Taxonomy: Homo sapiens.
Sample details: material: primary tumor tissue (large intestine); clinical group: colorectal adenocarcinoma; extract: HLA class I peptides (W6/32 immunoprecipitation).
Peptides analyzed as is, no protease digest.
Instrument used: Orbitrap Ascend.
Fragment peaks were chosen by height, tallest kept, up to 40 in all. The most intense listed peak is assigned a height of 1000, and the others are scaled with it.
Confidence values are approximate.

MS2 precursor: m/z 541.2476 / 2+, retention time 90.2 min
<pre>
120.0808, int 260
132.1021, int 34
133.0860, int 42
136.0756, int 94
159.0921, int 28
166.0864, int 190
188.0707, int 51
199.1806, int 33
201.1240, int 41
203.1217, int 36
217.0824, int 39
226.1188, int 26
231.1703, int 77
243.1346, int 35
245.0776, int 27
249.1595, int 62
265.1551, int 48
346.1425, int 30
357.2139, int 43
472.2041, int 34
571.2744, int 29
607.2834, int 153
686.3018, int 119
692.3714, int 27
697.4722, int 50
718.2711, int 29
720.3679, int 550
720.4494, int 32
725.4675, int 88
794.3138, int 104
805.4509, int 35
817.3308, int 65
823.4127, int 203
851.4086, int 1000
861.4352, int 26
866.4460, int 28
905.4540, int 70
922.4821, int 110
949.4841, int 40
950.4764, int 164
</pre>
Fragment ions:
y1: 166.09
y2: 265.16
b4: 472.20
b5: 571.27
b6: 686.30
a2: 201.12
imm(F): 120.08
Hits:
1. VEQDVDMVF	99%
Modified residues: none
Formula: C47H72N10O17S
Calculated monoisotopic mass: 1080.4798 Da
Precursor error: +0.8 ppm
Intensity explained: 17%
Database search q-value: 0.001
From protein: Pyruvate kinase PKM (PKM, P14618)
Location: 233-241
Protein's organism: Homo sapiens
Observed mass: 1080.481 Da
Order not fixed by the main ion series: V1-D4